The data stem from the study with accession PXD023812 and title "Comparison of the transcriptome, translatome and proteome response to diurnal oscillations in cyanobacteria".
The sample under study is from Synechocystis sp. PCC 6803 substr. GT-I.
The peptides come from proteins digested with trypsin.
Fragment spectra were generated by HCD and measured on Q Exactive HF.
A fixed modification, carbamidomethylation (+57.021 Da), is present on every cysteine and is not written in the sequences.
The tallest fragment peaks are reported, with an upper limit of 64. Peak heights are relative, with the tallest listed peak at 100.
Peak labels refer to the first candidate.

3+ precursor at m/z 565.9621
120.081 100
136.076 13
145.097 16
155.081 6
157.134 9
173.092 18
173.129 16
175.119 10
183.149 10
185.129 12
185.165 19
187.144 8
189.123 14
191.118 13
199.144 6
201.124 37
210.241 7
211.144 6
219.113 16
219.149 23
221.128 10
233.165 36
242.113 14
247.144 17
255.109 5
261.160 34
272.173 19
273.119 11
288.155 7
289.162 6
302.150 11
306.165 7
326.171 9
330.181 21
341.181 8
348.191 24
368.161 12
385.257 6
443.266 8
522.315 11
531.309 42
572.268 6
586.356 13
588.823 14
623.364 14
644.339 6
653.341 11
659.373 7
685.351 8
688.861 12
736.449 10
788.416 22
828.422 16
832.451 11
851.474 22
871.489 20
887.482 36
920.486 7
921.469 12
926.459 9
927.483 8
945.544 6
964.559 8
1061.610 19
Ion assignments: imm. F = 120.081, y9++ = 531.309, y7 = 851.474, y9 = 1061.610, y2 = 272.173, b2 = 173.092, a2 = 145.097, y10++ = 588.823, y5 = 623.364, y12++ = 688.861, y4 = 522.315, b3-H2O = 302.150, y11++ = 653.341, y6 = 736.449, y1 = 175.119, int. DPI = 326.171, y8 = 964.559, b2-H2O = 155.081, y3 = 385.257, y11-H2O++ = 644.339
Best hit: ATFAEDPIDLTHLPR (prob. 99%)
Mods: none
Monoisotopic mass: 1694.8628 Da
Share of listed intensity explained: 37%
Bonds covered: 13 of 14
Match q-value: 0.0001
Protein: Slr1100 protein (slr1100, P72744)
Position in protein: 41-55
Protein's organism: Synechocystis sp.